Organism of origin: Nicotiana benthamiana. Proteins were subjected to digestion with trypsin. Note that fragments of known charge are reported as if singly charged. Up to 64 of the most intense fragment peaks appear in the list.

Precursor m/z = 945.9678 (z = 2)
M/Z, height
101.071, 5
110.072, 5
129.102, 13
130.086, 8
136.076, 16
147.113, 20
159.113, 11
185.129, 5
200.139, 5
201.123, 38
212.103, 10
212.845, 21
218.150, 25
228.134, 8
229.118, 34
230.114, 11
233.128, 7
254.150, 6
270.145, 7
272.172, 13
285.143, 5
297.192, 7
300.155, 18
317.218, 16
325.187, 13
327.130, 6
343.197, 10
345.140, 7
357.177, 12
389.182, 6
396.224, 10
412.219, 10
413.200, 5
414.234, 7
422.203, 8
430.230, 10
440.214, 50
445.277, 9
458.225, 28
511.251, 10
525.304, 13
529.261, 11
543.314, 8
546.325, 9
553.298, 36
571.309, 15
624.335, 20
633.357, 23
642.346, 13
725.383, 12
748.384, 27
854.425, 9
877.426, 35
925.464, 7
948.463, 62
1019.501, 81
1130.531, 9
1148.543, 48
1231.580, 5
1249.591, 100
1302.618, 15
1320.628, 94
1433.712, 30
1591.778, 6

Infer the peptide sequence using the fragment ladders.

Precursor neutral mass is 1889.921 Da (m/z 945.9678, charge state 2+).

Here is the y series, read from the C-terminus and starting from water plus a proton (19.018):
y1 147.113: +128.095 = K
y2 218.150: +71.037 = A
y3 317.218: +99.068 = V
y4 445.277: +128.059 = Q
y5 546.325: +101.048 = T
y6 633.357: +87.032 = S
y7 748.384: +115.027 = D
y8 877.426: +129.042 = E
y9 948.463: +71.037 = A
y10 1019.501: +71.038 = A
y11 1148.543: +129.042 = E
y12 1249.591: +101.048 = T
y13 1320.628: +71.037 = A
y14 1433.712: +113.084 = L/I
y16 1591.778: +158.066 = a gap that may be A + S, or G + T (this step gives no order)
MH+ minus the last y ion: 299.15 = a gap that may be L/I + W (this step gives no order)

b series from the N-terminal end, starting value H+ (1.007):
b2 229.118: +228.111 = a gap that may be D + L/I, or E + V, or M + P (this step gives no order)
b3 300.155: +71.037 = A
b4 357.177: +57.022 = G
b5 458.225: +101.048 = T
b6 571.309: +113.084 = L/I
b7 642.346: +71.037 = A

Result: (228.111 Da)AGTLATEAAEDSTQVAK, incomplete where a mass is shown. L stands for leucine or isoleucine, which have the same mass.

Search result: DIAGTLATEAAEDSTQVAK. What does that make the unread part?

DI accounts for the 228.111 gap (calc. 228.111).
Calculated mass 1889.922 Da; observed 1889.921 Da.

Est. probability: 0.99
Peaks accounted for: 147.11 is y1, 218.15 is y2, 317.22 is y3, 445.28 is y4, 546.33 is y5, 633.36 is y6, 748.38 is y7, 877.43 is y8, 948.46 is y9, 1019.50 is y10, 1148.54 is y11, 1249.59 is y12, 1320.63 is y13, 1433.71 is y14, 1591.78 is y16, 229.12 is b2, 300.16 is b3, 357.18 is b4, 458.23 is b5, 571.31 is b6, 642.35 is b7, 129.10 is y1-H2O, 130.09 is y1-NH3, 200.14 is y2-H2O, 1130.53 is y11-H2O, 1231.58 is y12-H2O, 1302.62 is y13-H2O, 440.21 is b5-H2O, 553.30 is b6-H2O, 624.34 is b7-H2O, 725.38 is b8-H2O, 854.43 is b9-H2O, 925.46 is b10-H2O, 201.12 is a2, 430.23 is a5, 543.31 is a6, 185.13 is int. IA, 212.10 is int. TQ-H2O, 228.13 is int. QV, 230.11 is int. TQ, 343.20 is int. IAGT, 101.07 is immonium Q